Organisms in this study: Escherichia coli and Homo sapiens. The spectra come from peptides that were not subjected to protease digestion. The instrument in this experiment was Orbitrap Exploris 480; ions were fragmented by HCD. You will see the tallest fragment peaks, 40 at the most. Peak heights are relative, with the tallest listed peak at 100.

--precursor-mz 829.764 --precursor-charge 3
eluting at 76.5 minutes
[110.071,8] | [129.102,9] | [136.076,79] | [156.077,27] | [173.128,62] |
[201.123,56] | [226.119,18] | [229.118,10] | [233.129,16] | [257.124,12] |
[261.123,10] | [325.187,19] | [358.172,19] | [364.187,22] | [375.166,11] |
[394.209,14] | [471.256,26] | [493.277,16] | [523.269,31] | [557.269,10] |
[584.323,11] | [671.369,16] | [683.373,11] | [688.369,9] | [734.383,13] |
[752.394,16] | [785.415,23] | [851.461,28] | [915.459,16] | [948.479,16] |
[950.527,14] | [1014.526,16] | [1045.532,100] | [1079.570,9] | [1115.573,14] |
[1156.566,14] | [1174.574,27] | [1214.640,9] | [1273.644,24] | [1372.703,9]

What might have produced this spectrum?
#1 SIYPAPQVSTAVVEPYNSILTTH: very strong

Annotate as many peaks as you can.
ion	m/z
y1	156.08
y2	257.12
y3	358.17
y4	471.26
y6	671.37
y7	785.42
y8	948.48
y9	1045.53
y9^2	523.27
y10	1174.57
y11	1273.64
y12	1372.70
b2	201.12
b3	364.19
b11	1115.57
b12	1214.64
y10-18	1156.57
a2	173.13
internal PQ	226.12
internal VE	229.12
internal YP-28	233.13
internal YP	261.12
internal PQV	325.19
internal PYN	375.17
internal PAPQ	394.21
internal PAPQV	493.28
internal PYNSIL	688.37
imm H	110.07
imm Y	136.08

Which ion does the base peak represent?
m/z 1045.532 is assigned as y9, that is, the last 9 residues (PYNSILTTH), charge 1+.

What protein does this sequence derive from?
Tubulin alpha-1A chain (TUBA1A, Q71U36, Homo sapiens), residues 170 to 192; number of other genes with the same peptide: 3.

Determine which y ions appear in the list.
y1, y2, y3, y4, y6, y7, y8, y9, y10, y11 and y12.

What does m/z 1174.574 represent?
The peak at m/z 1174.574 is the ion y10, which here means the last 10 residues (EPYNSILTTH), charge 1+.